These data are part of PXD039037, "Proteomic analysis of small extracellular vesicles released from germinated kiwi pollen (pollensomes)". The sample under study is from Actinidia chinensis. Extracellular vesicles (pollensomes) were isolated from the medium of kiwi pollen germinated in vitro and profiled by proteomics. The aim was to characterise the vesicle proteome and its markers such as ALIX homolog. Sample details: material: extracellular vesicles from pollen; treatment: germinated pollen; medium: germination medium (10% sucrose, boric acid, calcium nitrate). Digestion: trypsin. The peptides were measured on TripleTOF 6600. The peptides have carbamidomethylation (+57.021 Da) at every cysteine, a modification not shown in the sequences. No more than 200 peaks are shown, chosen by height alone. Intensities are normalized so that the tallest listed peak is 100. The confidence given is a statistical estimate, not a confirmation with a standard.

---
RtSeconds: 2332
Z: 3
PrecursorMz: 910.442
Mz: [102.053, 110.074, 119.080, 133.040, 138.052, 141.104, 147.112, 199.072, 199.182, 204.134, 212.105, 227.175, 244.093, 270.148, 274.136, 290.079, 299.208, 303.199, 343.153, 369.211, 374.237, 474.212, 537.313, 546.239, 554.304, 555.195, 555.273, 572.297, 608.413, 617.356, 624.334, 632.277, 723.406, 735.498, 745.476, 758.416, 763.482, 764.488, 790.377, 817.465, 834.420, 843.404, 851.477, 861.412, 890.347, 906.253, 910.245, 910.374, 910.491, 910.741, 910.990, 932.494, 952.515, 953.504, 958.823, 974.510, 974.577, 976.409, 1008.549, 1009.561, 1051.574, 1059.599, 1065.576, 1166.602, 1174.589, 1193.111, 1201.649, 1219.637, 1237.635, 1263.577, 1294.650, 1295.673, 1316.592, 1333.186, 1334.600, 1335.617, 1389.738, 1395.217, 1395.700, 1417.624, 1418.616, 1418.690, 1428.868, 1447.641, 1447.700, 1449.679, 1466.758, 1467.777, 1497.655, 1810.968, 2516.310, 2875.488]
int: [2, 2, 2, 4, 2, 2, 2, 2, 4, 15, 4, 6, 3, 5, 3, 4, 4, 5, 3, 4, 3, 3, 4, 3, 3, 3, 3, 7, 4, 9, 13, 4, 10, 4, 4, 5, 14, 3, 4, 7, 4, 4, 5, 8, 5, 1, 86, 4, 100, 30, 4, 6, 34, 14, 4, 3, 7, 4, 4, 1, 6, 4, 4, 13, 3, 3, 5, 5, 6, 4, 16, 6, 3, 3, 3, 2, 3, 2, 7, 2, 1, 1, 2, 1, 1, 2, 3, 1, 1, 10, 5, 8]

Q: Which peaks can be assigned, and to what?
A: 147.112: y1; 204.134: y2; 303.199: y3; 374.237: y4; 537.313: y5; 624.334: y6; 723.406: y7; 851.477: y8; 952.515: y9; 1051.574: y10; 1166.602: y11; 1237.635: y12; 1294.650: y13; 1395.700: y14; 1466.758: y15; 572.297: b6; 790.377: b8; 861.412: b9; 974.510: b10; 1263.577: b12; 1334.600: b13; 834.420: y8-NH3; 1219.637: y12-H2O; 270.148: b3-H2O; 369.211: b4-H2O; 554.304: b6-H2O; 555.273: b6-NH3; 843.404: b9-H2O; 1316.592: b13-H2O; 1417.624: b14-H2O; 244.093: int GAD; 290.079: int CE; 1418.616: b14-H2O 13C

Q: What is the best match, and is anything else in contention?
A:
1. ISSVNAMSALCEATGADVTQVSYAVGK	99%

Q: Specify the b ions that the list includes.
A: b6, b8, b9, b10, b12 and b13.

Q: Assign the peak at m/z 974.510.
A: m/z 974.510, ion b10, the first 10 residues (ISSVNAMSAL), charge 1+.